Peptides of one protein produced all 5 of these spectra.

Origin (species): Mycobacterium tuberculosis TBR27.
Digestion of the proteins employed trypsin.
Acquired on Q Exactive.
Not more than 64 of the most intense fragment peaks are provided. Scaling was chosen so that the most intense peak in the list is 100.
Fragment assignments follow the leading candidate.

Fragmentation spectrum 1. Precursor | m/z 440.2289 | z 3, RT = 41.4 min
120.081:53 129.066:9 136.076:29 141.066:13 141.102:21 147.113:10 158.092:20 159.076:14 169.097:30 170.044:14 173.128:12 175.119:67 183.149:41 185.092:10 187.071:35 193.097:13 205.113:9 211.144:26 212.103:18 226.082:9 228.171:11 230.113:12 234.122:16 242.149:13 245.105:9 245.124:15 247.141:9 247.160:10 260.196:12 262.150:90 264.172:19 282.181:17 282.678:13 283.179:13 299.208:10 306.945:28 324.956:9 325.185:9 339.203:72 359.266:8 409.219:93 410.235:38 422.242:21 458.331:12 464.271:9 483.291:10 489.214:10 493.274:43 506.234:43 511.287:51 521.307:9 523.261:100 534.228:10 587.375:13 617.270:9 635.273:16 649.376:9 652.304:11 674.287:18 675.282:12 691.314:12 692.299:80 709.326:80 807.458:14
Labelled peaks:
mz,ion
175.119,y1
262.150,y2
409.219,y3
205.113,y3²⁺
523.261,y4
652.304,y5
709.326,y6
169.097,b2
282.181,b3
410.235,b4
511.287,b5
158.092,y1-NH3
245.124,y2-NH3
506.234,y4-NH3
635.273,y5-NH3
691.314,y6-H2O
692.299,y6-NH3
264.172,b3-H2O
493.274,b5-H2O
141.102,a2
483.291,a5
159.076,int GE-CO
183.149,int PI-CO
187.071,int GE
211.144,int PI
212.103,int QT-H2O
230.113,int QT
242.149,int IQ
339.203,int PIQ
120.081,imm. F
Match: APIQTVGENFSR [99%]
Probable second peptide in the scan: AGYEVVLK, charge 2, m/z 439.75; its peaks: b2 129.066, y1 147.113, y2 260.196, y3 359.266, y4 458.331, y5 587.375, y7 807.458

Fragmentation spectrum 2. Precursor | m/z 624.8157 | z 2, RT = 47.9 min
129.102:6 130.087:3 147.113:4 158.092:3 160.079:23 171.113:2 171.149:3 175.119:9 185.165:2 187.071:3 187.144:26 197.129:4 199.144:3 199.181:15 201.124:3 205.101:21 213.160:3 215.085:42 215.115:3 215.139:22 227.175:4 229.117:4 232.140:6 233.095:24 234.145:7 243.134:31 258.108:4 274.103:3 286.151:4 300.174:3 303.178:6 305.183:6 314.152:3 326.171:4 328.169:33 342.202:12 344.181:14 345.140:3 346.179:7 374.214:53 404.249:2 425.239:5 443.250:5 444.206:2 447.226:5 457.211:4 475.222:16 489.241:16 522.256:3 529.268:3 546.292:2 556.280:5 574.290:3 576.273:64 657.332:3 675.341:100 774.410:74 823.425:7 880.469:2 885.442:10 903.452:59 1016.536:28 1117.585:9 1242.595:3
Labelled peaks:
mz,ion
175.119,y1
232.140,y2
303.178,y3
374.214,y4
489.241,y5
576.273,y6
675.341,y7
774.410,y8
903.452,y9
1016.536,y10
1117.585,y11
233.095,b2
346.179,b3
475.222,b4
574.290,b5
158.092,y1-NH3
215.115,y2-NH3
286.151,y3-NH3
657.332,y7-H2O
885.442,y9-H2O
215.085,b2-H2O
328.169,b3-H2O
457.211,b4-H2O
556.280,b5-H2O
205.101,a2
447.226,a4
546.292,a5
171.149,int VV-CO
187.071,int DA
187.144,int TL-CO
197.129,int TL-H2O
199.144,int VV
201.124,int EV-CO
215.139,int TL
229.117,int EV
243.134,int LE
258.108,int DAA
274.103,int SDA
326.171,int TLE-H2O
342.202,int LEV
344.181,int TLE
345.140,int SDAA
443.250,int TLEV
Match: MTLEVVSDAAGR [99%]

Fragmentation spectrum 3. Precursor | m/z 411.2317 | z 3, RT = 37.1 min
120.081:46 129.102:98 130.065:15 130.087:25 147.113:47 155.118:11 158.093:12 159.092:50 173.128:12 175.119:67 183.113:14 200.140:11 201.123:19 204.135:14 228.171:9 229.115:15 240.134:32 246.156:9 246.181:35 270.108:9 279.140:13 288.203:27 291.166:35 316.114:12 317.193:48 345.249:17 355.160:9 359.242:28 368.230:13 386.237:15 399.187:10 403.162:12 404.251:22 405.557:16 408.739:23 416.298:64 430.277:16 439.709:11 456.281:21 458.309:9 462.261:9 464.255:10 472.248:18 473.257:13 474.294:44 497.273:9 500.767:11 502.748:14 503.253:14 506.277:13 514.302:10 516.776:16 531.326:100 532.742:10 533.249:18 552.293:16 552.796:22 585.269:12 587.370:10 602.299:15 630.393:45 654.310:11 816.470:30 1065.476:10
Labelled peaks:
mz,ion
175.119,y1
288.203,y2
416.298,y3
531.326,y4
630.393,y5
816.470,y6
408.739,y6²⁺
473.257,y7²⁺
516.776,y8²⁺
552.293,y9²⁺
200.140,b2
602.299,b5
158.093,y1-NH3
514.302,y4-NH3
464.255,y7-H2O²⁺
183.113,b2-NH3
399.187,b4-NH3
585.269,b5-NH3
405.557,prec-NH3³⁺
403.162,int SEW
456.281,int VDKL
159.092,imm. W
552.796,y9²⁺ M+1
Match: KASEWVDKLR [99%]

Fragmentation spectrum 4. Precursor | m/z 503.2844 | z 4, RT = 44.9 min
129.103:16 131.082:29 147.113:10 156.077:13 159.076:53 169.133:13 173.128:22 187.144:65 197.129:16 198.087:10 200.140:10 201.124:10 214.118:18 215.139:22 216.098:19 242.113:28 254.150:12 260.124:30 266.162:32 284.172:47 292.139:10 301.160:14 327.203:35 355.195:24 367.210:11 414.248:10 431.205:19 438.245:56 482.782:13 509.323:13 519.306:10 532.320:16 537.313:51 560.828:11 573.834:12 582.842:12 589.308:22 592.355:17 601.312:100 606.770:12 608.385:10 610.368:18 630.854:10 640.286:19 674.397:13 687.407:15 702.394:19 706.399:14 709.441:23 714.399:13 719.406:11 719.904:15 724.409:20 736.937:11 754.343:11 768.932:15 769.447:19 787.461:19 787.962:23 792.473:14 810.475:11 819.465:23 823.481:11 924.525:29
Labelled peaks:
mz,ion
147.113,y1
284.172,y2
431.205,y3
601.312,y5
301.160,y5²⁺
714.399,y6
719.406,y13²⁺
768.932,y14²⁺
819.465,y15²⁺
159.076,b2
260.124,b3
129.103,y1-H2O
266.162,y2-H2O
367.210,y3-CH4SO
438.245,y4-CH4SO
537.313,y5-CH4SO
687.407,y13-CH4SO²⁺
736.937,y14-CH4SO²⁺
787.461,y15-CH4SO²⁺
242.113,b3-H2O
355.195,b4-H2O
482.782,b10-H2O²⁺
532.320,b11-H2O²⁺
582.842,b12-H2O²⁺
131.082,a2
327.203,int NIV
414.248,int TVGR
719.904,y13²⁺ M+1
787.962,y15-CH4SO²⁺ M+1
Match: TGTLTVGRPVVTNIVAM(+15.99)HK [99%]

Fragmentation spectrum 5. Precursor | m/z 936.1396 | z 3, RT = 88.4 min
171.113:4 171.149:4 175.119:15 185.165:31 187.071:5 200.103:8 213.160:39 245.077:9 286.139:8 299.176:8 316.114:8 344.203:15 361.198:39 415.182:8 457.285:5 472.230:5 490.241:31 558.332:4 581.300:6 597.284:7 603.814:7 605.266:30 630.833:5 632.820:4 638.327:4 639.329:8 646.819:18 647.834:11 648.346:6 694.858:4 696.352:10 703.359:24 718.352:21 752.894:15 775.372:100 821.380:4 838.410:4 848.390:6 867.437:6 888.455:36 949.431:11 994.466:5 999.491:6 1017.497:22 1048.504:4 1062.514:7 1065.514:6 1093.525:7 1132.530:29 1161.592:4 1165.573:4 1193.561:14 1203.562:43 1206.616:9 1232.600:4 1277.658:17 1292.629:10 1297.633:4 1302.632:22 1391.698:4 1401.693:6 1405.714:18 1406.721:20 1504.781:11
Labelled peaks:
mz,ion
175.119,y1
361.198,y2
490.241,y3
605.266,y4
718.352,y5
775.372,y6
888.455,y7
1017.497,y8
1132.530,y9
1203.562,y10
1302.632,y11
1401.693,y12
1297.633,y23²⁺
213.160,b2
344.203,b3
457.285,b4
558.332,b5
867.437,b8
1093.525,b10
1206.616,b11
603.814,b11²⁺
1277.658,b12
639.329,b12²⁺
1405.714,b13
703.359,b13²⁺
1504.781,b14
752.894,b14²⁺
472.230,y3-H2O
999.491,y8-H2O
185.165,a2
171.113,int VA
187.071,int AD
200.103,int AQ
245.077,int DE
286.139,int VAD
299.176,int AQV
316.114,int ADE
415.182,int VADE
1406.721,b13 M+1
Match: IVMLTGDHPEIAQVVADELGIDEWR [99%]

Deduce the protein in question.
Manganese-exporting P-type ATPase (ctpC, P9WPT5).

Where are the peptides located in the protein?
MTLEVVSDAAGR (1-12), APIQTVGENFSR (322-333), TGTLTVGRPVVTNIVAMHK (410-428), KASEWVDKLR (506-515), IVMLTGDHPEIAQVVADELGIDEWR (559-583).

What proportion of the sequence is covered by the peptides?
78 of 718 residues; coverage 11%.